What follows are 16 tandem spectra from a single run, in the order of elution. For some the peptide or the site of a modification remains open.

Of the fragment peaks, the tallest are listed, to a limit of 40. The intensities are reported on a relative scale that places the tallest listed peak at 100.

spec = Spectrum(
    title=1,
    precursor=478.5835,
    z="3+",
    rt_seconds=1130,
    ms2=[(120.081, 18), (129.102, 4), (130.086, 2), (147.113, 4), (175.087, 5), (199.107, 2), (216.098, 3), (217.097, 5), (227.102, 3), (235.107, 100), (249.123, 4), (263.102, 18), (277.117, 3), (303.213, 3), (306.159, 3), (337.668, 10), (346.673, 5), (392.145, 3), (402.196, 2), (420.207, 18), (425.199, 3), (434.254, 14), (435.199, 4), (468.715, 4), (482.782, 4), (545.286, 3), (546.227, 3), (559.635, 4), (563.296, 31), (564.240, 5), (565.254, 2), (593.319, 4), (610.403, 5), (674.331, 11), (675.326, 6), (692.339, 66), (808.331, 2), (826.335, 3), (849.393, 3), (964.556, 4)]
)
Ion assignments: 129.102 [y1-H2O] | 130.086 [y1-NH3] | 147.113 [y1] | 216.098 [a2] | 303.213 [y2] | 434.254 [y7^2] | 482.782 [y8^2] | 610.403 [y5] | 964.556 [y8]
First choice: NEPEPEQPIPRK
Probability correct: 0.90
Theoretical neutral mass: 1432.7310 Da; Residues the ladder does not order: N1-E4, E6-Q7, P8-P10

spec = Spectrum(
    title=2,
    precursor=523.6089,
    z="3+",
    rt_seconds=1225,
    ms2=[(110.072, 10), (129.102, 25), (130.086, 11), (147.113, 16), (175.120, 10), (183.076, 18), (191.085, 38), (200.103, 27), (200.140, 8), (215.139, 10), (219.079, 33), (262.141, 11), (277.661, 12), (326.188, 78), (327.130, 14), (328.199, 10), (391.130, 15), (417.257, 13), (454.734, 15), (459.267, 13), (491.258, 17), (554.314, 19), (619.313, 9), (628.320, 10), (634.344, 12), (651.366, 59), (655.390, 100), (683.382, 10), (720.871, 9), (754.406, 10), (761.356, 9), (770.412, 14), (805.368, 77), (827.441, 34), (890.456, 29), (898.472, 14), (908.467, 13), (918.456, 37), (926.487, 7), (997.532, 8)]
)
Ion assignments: 110.072 [immonium H] | 129.102 [y1-H2O] | 130.086 [y1-NH3] | 147.113 [y1] | 277.661 [y4^2] | 326.188 [y5^2] | 417.257 [y3] | 554.314 [y4] | 634.344 [y5-NH3] | 651.366 [y5] | 805.368 [b7] | 890.456 [a8] | 918.456 [b8]
First choice: MLRDMTGLPHNRK
Probability correct: 0.90
Theoretical neutral mass: 1567.8075 Da; Residues the ladder does not order: M1-G7, N11-R12
Probable co-eluting peptide: M(+15.99)AGDPVANVR, 2+, precursor 523.26. Ions: 175.120 [y1] | 219.079 [b2] | 391.130 [b4] | 459.267 [y4] | 655.390 [y6] | 770.412 [y7] | 827.441 [y8] | 898.472 [y9]

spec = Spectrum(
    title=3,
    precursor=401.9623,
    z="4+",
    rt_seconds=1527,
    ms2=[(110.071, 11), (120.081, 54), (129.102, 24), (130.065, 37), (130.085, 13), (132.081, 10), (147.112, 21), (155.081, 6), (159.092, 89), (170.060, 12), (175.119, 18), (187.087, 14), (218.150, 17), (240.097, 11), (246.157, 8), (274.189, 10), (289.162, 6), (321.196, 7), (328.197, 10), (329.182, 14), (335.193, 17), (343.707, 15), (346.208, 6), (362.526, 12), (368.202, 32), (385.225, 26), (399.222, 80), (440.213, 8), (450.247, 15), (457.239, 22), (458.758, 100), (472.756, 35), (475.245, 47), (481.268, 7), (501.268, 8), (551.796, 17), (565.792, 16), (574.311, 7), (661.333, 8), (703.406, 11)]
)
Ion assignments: 120.081 [immonium F] | 129.102 [y1-H2O] | 130.085 [y1-NH3] | 147.112 [y1] | 159.092 [immonium W] | 218.150 [y2] | 328.197 [y3-H2O] | 329.182 [y3-NH3] | 335.193 [b5^2] | 346.208 [y3] | 399.222 [b6^2] | 457.239 [y4-H2O] | 472.756 [b7^2] | 565.792 [b8^2] | 661.333 [y5]
First choice: RINREQFWEQAK
Probability correct: 0.99
Theoretical neutral mass: 1603.8219 Da; Residues the ladder does not order: R1-E5

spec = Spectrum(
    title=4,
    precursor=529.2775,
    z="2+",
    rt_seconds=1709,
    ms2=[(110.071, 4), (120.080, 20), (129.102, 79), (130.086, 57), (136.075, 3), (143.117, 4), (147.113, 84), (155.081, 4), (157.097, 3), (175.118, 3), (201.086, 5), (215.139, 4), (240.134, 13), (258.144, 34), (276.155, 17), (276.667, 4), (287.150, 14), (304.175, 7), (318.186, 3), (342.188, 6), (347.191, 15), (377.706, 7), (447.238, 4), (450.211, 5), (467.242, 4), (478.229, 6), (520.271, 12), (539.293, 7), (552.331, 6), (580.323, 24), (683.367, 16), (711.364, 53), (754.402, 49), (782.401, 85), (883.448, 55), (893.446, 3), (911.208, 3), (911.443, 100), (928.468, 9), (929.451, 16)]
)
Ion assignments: 120.080 [immonium F] | 129.102 [y1-H2O] | 130.086 [y1-NH3] | 136.075 [immonium Y] | 147.113 [y1] | 201.086 [int. AE] | 258.144 [y2-H2O] | 276.155 [y2] | 287.150 [b2-NH3] | 304.175 [b2] | 347.191 [y3] | 450.211 [b3-NH3] | 467.242 [b3] | 478.229 [y4] | 520.271 [precursor-H2O^2] | 552.331 [a4] | 580.323 [b4] | 683.367 [a5] | 711.364 [b5] | 754.402 [a6] | 782.401 [b6] | 883.448 [a7] | 911.443 [b7]
First choice: FRYLMAEK
Probability correct: 0.99
Theoretical neutral mass: 1056.5426 Da; Residues the ladder does not order: F1-R2

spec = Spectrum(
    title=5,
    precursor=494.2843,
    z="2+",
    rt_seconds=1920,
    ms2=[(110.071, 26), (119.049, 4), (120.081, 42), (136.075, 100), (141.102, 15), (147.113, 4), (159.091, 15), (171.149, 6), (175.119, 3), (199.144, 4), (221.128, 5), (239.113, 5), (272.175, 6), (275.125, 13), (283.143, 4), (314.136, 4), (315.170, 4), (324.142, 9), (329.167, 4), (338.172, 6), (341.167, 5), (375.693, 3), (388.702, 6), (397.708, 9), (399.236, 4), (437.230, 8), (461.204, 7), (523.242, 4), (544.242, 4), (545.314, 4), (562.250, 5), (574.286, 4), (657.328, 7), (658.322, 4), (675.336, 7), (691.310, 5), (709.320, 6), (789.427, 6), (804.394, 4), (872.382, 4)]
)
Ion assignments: 147.113 [y1] | 171.149 [a2] | 199.144 [b2] | 545.314 [y7] | 789.427 [y9]
First choice: VVMLGAGGVGK
Probability correct: 0.90
Theoretical neutral mass: 986.5583 Da; Residues the ladder does not order: M3-L4, G5-G10

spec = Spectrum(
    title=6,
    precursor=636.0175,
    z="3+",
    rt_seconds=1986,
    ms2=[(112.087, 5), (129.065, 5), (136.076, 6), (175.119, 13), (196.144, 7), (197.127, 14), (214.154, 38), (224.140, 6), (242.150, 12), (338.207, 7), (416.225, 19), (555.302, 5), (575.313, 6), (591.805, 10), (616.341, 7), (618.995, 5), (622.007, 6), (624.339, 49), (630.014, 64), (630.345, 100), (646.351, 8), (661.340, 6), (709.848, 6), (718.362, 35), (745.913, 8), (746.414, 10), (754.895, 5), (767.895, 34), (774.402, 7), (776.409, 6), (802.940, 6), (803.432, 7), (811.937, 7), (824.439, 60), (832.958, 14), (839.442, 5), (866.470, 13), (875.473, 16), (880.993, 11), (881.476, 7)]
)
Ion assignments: 112.087 [immonium R-NH3] | 136.076 [immonium Y] | 175.119 [y1] | 214.154 [a2] | 224.140 [b2-H2O] | 242.150 [b2] | 338.207 [b3-NH3] | 416.225 [y4] | 555.302 [y5-NH3] | 591.805 [y10^2] | 630.014 [precursor-H2O^3] | 630.345 [precursor-NH3^3] | 661.340 [y11-NH3^2] | 718.362 [y12-NH3^2] | 745.913 [b12^2] | 746.414 [b12^2+i] | 767.895 [y13-NH3^2] | 776.409 [y13^2] | 824.439 [y14-NH3^2] | 832.958 [y14^2] | 839.442 [y8-NH3] | 866.470 [b15^2] | 880.993 [y15-NH3^2]
First choice: QILVNRYYGNIRPSGR
Probability correct: 0.90
Theoretical neutral mass: 1905.0333 Da; Residues the ladder does not order: Q1-I2, V4-R6, Y7-R12, P13-G15

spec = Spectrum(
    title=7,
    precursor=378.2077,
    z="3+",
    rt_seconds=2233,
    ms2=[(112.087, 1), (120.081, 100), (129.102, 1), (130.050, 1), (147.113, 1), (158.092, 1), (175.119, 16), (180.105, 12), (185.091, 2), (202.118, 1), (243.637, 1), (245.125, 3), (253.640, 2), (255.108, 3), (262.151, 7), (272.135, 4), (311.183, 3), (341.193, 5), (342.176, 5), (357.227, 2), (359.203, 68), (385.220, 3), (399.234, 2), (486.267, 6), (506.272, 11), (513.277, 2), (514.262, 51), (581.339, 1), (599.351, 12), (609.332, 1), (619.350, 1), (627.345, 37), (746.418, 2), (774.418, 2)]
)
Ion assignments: 112.087 [immonium R-NH3] | 120.081 [immonium F] | 158.092 [y1-NH3] | 175.119 [y1] | 180.105 [y3^2] | 185.091 [int. PS] | 245.125 [y2-NH3] | 253.640 [y4^2] | 255.108 [b2-NH3] | 262.151 [y2] | 272.135 [b2] | 341.193 [y3-H2O] | 342.176 [y3-NH3] | 357.227 [a3] | 359.203 [y3] | 385.220 [b3] | 399.234 [int. RIE] | 486.267 [a4] | 506.272 [y4] | 514.262 [b4] | 599.351 [a5] | 609.332 [b5-H2O] | 619.350 [y5] | 627.345 [b5] | 746.418 [a6] | 774.418 [b6]
First choice: DRIEIFPSR
Probability correct: 0.99
Theoretical neutral mass: 1131.6037 Da; Residues the ladder does not order: D1-R2

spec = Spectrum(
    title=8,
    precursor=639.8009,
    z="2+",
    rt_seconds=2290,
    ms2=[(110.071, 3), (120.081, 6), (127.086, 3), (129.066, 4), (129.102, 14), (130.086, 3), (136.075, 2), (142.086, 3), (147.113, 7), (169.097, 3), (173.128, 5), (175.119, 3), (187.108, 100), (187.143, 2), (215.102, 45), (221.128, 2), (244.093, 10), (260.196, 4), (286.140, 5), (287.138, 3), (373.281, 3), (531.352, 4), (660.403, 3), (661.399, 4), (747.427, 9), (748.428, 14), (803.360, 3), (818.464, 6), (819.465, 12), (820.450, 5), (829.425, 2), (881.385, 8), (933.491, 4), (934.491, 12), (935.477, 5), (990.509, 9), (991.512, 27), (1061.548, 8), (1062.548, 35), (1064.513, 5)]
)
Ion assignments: 120.081 [immonium F] | 129.102 [y1-H2O] | 130.086 [y1-NH3] | 147.113 [y1] | 187.108 [a2] | 215.102 [b2] | 1064.513 [y10]
First choice: DVEDGNANFLGK
Probability correct: 0.60
Probable co-eluting peptide: DVAGDASESALLK, 2+, precursor 638.32. Ions: 260.196 [y2] | 286.140 [b3] | 373.281 [y3] | 531.352 [y5] | 747.427 [y7] | 818.464 [y8] | 933.491 [y9] | 990.509 [y10] | 1061.548 [y11]

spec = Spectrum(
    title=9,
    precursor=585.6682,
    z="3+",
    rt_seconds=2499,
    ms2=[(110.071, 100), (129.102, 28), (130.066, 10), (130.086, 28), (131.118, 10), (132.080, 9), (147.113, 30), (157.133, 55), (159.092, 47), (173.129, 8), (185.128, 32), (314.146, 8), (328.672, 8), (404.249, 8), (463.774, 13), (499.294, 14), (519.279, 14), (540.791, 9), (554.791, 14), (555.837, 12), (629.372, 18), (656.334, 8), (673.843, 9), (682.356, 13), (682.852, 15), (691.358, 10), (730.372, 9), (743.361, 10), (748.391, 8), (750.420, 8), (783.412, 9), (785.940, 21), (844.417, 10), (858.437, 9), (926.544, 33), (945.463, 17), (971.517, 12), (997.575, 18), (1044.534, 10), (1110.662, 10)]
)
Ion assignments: 129.102 [y1-H2O] | 130.086 [y1-NH3] | 147.113 [y1] | 157.133 [a2] | 185.128 [b2] | 314.146 [int. ANQ] | 463.774 [y9^2] | 499.294 [y10^2] | 555.837 [y11^2] | 629.372 [y12^2] | 750.420 [y14^2] | 785.940 [y15^2] | 926.544 [y9] | 997.575 [y10] | 1110.662 [y11]
First choice: ALANQFLAPGRVPTTAK
Probability correct: 0.90
Theoretical neutral mass: 1753.9839 Da; Residues the ladder does not order: A1-L2, N4-Q5, P9-A16
Probable co-eluting peptide: IQDAHRLHHVSSLAWLDEHTLVTTSHDASVK, 6+, precursor 584.80. Ions: 404.249 [y4] | 519.279 [y5] | 656.334 [y6] | 844.417 [y8] | 945.463 [y9] | 971.517 [b8] | 1044.534 [y10]

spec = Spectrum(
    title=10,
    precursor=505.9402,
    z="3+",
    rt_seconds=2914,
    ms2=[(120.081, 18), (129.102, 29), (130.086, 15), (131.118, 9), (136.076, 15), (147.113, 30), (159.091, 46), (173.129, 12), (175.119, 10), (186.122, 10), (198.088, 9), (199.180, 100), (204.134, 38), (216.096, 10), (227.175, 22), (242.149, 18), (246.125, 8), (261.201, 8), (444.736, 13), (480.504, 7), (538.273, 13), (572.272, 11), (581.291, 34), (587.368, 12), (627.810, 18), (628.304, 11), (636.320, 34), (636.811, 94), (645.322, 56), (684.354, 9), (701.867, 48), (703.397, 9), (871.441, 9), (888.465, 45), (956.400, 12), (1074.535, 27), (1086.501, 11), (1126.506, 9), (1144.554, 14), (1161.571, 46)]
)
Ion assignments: 129.102 [y1-H2O] | 130.086 [y1-NH3] | 147.113 [y1] | 159.091 [immonium W] | 186.122 [y2-H2O] | 198.088 [int. QS-H2O] | 199.180 [a2] | 204.134 [y2] | 216.096 [int. QS] | 227.175 [b2] | 242.149 [int. IQ] | 444.736 [y7^2] | 581.291 [y9^2] | 587.368 [y5] | 636.320 [y10-H2O^2] | 636.811 [y10-NH3^2] | 645.322 [y10^2] | 701.867 [y11^2] | 871.441 [y7-NH3] | 888.465 [y7] | 1074.535 [y8] | 1144.554 [y9-NH3] | 1161.571 [y9]
First choice: IIQSWWDRNLGK
Probability correct: 0.99
Theoretical neutral mass: 1514.7994 Da; Residues the ladder does not order: W6-D7, R8-L10

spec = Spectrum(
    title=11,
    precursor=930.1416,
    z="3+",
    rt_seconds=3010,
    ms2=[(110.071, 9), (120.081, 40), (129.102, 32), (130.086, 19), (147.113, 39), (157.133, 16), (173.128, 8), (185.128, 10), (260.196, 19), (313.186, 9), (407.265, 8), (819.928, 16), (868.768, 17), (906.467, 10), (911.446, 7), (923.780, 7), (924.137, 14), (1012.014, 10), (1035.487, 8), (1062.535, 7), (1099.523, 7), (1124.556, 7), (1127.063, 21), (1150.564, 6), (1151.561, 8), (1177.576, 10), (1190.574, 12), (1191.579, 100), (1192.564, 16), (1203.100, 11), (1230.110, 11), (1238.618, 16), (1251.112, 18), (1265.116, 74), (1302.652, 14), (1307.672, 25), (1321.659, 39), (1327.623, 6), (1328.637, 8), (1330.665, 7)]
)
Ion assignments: 120.081 [immonium F] | 129.102 [y1-H2O] | 130.086 [y1-NH3] | 147.113 [y1] | 157.133 [a2] | 185.128 [b2] | 260.196 [y2] | 313.186 [b3] | 407.265 [y3] | 819.928 [b15^2] | 868.768 [y24^3] | 906.467 [y25^3] | 924.137 [precursor-H2O^3] | 1012.014 [b20^2] | 1062.535 [b21^2] | 1127.063 [b22^2] | 1150.564 [y11] | 1151.561 [y11+i] | 1191.579 [b23^2] | 1203.100 [y22^2] | 1230.110 [y23-NH3^2] | 1238.618 [y23^2] | 1265.116 [b24^2] | 1302.652 [y24^2] | 1321.659 [b25^2]
First choice: ALQASALNAWRGQRDNAGAATEEFIK
Probability correct: 0.90
Theoretical neutral mass: 2787.4052 Da; Residues the ladder does not order: S5-D15, N16-A20

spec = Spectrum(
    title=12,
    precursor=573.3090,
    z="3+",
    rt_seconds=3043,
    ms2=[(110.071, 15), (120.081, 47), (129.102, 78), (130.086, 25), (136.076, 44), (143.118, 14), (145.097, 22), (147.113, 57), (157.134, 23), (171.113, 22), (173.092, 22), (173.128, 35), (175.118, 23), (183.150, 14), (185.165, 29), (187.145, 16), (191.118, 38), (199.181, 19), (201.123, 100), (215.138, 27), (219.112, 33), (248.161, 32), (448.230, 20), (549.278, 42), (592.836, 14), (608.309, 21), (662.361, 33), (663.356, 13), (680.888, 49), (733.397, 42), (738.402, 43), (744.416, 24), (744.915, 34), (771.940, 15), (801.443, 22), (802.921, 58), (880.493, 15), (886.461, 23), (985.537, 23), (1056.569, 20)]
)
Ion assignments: 175.118 [y1] | 215.138 [a2] | 448.230 [y3] | 549.278 [y4] | 662.361 [y5] | 680.888 [y12^2] | 733.397 [y6] | 738.402 [y13^2] | 802.921 [y14^2] | 886.461 [b8] | 985.537 [b9] | 1056.569 [b10]
First choice: IEDIRATSVALTWSR
Probability correct: 0.90
Theoretical neutral mass: 1716.9159 Da; Residues the ladder does not order: I4-S8, W13-S14

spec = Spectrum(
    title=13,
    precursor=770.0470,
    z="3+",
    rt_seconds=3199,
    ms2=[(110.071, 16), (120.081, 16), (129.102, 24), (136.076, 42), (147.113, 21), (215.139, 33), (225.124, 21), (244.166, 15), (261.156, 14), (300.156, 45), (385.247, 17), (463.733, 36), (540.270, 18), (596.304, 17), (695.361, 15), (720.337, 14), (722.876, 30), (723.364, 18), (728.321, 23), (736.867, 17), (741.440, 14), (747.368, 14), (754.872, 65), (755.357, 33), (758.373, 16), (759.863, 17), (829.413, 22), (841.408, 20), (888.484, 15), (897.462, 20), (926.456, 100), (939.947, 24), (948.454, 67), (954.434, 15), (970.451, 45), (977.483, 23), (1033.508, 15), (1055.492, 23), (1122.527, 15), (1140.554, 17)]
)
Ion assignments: 120.081 [immonium F] | 129.102 [y1-H2O] | 136.076 [immonium Y] | 147.113 [y1] | 215.139 [a2] | 225.124 [b2-H2O] | 300.156 [b3] | 463.733 [y8^2] | 540.270 [y4] | 758.373 [y6] | 829.413 [y7] | 926.456 [y8] | 939.947 [y17-NH3^2] | 948.454 [y17^2] | 1033.508 [y19^2] | 1055.492 [y9] | 1122.527 [b11-H2O] | 1140.554 [b11]
First choice: ELGLPSGKNDEIEPAAFTYEK
Probability correct: 0.99
Theoretical neutral mass: 2307.1271 Da; Residues the ladder does not order: E1-L2, P5-E11, A16-F17, T18-E20

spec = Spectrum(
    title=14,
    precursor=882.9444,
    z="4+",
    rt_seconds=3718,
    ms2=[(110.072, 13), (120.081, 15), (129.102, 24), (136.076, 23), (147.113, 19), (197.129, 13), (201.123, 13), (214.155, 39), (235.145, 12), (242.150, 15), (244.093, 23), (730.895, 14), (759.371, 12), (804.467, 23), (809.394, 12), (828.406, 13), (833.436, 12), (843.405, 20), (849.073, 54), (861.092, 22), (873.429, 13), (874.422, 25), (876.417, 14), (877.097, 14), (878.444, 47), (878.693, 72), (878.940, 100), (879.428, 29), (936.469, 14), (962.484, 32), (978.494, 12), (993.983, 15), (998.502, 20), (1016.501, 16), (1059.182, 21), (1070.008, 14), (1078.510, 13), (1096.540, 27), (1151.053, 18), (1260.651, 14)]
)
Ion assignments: 110.072 [immonium H] | 129.102 [y1-H2O] | 136.076 [immonium Y] | 147.113 [y1] | 214.155 [a2] | 242.150 [b2] | 730.895 [y13^2] | 759.371 [b13-NH3^2] | 833.436 [y7] | 878.444 [precursor-H2O^4] | 878.693 [precursor-NH3^4] | 878.940 [precursor-NH3^4+i] | 962.484 [y8] | 1070.008 [b19-NH3^2] | 1078.510 [b19^2] | 1096.540 [y29^3] | 1260.651 [y11]
First choice: QILELEERHSAEVAGYQDSIGQLESDLRNTK
Probability correct: 0.60

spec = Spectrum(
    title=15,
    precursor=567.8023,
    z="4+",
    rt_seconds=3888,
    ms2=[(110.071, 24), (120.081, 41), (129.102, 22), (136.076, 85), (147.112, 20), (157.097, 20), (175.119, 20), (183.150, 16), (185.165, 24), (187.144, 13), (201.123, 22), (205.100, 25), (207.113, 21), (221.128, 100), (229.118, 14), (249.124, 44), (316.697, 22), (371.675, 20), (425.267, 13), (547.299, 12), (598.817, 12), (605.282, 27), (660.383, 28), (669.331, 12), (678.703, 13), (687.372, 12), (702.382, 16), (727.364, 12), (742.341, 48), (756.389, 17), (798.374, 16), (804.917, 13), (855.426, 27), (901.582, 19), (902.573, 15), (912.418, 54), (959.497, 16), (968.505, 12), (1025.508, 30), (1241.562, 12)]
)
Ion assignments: 110.071 [immonium H] | 136.076 [immonium Y] | 175.119 [y1] | 201.123 [int. DL-CO] | 207.113 [a2] | 229.118 [int. DL] | 371.675 [y6^2] | 547.299 [b5] | 598.817 [y10^2] | 605.282 [y5] | 660.383 [b6] | 678.703 [y18^3] | 702.382 [y19^3] | 742.341 [y6] | 756.389 [y13^2] | 804.917 [y14^2] | 855.426 [y7] | 959.497 [b9] | 968.505 [y8]
First choice: YAGRVLPSDLDLLLHMNNAR
Probability correct: 0.99
Theoretical neutral mass: 2267.1845 Da; Residues the ladder does not order: G3-V5, S8-D9, D11-L12, M16-A19

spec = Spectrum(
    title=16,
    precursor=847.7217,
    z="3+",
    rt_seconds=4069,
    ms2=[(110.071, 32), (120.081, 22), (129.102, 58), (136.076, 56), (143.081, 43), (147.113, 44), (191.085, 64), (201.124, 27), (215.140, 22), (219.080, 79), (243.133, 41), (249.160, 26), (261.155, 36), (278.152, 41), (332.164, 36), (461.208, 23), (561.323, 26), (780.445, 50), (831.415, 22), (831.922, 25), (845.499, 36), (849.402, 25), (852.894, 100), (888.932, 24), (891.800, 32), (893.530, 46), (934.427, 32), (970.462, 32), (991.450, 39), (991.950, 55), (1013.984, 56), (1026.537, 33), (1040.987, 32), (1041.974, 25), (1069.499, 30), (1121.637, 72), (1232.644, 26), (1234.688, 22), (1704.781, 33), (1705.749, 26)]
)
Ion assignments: 129.102 [y1-H2O] | 136.076 [immonium Y] | 147.113 [y1] | 191.085 [a2] | 219.080 [b2] | 278.152 [y2] | 332.164 [b3] | 461.208 [b4] | 852.894 [y14^2] | 934.427 [b8] | 991.450 [y16^2] | 991.950 [y16^2+i] | 1040.987 [y17^2] | 1704.781 [y14]
First choice: SMLEVNYPMENGIVRNWDDMK
Probability correct: 0.90
Theoretical neutral mass: 2540.1498 Da; Residues the ladder does not order: S1-M2, N6-Y7, M9-D19
Probable co-eluting peptide: IYPHGLVLLDLQSYDSDVQGKQETDSLLNK, 4+, precursor 847.93. Ions: 261.155 [y2] | 780.445 [b7] | 893.530 [b8] | 1121.637 [b10] | 1232.644 [y11]

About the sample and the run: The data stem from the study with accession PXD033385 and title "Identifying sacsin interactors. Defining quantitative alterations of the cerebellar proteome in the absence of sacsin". Organisms in this study: Homo sapiens and Mus musculus. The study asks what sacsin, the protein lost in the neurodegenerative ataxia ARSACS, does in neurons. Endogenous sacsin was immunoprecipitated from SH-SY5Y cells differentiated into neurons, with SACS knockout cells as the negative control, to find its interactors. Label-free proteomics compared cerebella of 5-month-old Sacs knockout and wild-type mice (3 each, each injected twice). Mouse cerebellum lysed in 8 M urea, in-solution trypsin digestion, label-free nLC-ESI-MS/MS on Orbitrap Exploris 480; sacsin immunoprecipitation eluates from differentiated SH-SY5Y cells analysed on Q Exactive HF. Sample conditions: strain: C57BL/6; material: cerebellum; genotype: wild type; extract: whole tissue lysate (8 M urea); method: Orbitrap Exploris 480. Digest: trypsin. Fragmentation was carried out by HCD.